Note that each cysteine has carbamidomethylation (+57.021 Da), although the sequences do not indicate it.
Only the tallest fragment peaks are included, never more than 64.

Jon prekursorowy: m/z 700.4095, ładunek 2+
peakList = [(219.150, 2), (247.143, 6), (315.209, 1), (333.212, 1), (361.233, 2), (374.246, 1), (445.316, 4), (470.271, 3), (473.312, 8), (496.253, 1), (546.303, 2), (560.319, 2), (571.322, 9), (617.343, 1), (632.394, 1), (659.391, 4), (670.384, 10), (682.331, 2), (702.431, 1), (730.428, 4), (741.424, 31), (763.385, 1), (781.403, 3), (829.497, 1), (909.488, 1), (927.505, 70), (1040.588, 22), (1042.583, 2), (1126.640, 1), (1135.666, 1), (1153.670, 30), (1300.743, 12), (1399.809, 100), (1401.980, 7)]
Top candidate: VFLIWAVTHSVK
Confidence: confident
Modified residues: none; Precursor mass error: +1.5 ppm; Explained intensity: 93%; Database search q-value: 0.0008
Peak assignments: 219.150 a2, 247.143 b2, 333.212 y3, 374.246 int. FLI, 445.316 a4, 470.271 y4, 473.312 b4, 560.319 int. FLIW, 571.322 y5, 659.391 b5, 670.384 y6, 702.431 a6, 730.428 b6, 741.424 y7, 829.497 b7, 909.488 y8-H2O, 927.505 y8, 1040.588 y9, 1135.666 y10-H2O, 1153.670 y10, 1300.743 y11, 1399.809 prec

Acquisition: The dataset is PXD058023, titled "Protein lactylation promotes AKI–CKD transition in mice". This one is from Mus musculus. Experimental condition: material: kidney. Protease for the digest: trypsin. The mass spectrometer used for acquisition was timsTOF Pro. The peak lists were processed by MaxQuant, which moves fragments of known charge to their 1+ m/z.